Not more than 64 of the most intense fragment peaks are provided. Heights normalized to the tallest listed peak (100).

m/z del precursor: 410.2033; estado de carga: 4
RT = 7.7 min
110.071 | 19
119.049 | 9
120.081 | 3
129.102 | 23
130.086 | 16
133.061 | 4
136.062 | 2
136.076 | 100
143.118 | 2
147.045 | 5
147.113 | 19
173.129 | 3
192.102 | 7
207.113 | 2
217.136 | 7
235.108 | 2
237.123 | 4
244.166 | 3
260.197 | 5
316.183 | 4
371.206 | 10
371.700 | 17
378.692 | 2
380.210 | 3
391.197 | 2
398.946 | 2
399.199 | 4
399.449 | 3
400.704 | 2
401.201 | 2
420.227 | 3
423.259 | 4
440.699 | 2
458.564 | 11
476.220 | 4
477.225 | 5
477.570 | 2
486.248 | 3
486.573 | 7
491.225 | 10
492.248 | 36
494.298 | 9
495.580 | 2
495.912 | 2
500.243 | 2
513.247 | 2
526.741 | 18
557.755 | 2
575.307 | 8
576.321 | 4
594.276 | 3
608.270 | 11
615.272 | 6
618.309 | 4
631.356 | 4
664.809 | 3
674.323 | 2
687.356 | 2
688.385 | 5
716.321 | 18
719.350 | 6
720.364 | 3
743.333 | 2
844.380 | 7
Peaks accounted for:
| m/z | ion |
|---|---|
| 147.113 | y1 |
| 260.197 | y2 |
| 423.259 | y3 |
| 494.298 | y4 |
| 631.356 | y5 |
| 316.183 | y5++ |
| 380.210 | y6++ |
| 420.227 | y10+++ |
| 458.564 | y11+++ |
| 492.248 | y12+++ |
| 608.270 | b10++ |
| 129.102 | y1-H2O |
| 130.086 | y1-NH3 |
| 371.700 | y6-NH3++ |
| 237.123 | a2 |
| 207.113 | int(AY-CO) |
| 235.108 | int(AY) |
| 371.206 | int(DRV) |
| 500.243 | int(DRVE) |
| 110.071 | immonium H |
| 136.076 | immonium Y |
Candidate: YTDRVEDQHAYIK (confidence 99%)
PTMs: none
Molecular formula: C72H108N20O24
Precursor error: -0.3 ppm
Backbone bonds with an ion: 9 of 12
Measured neutral mass: 1636.784 Da
Residues the ladder does not order: R4-D7

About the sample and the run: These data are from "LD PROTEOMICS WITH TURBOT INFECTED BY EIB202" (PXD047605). Biological source: Scophthalmus maximus. Proteolysis: trypsin. The mass spectrometer used was Q Exactive HF, with HCD as the fragmentation method.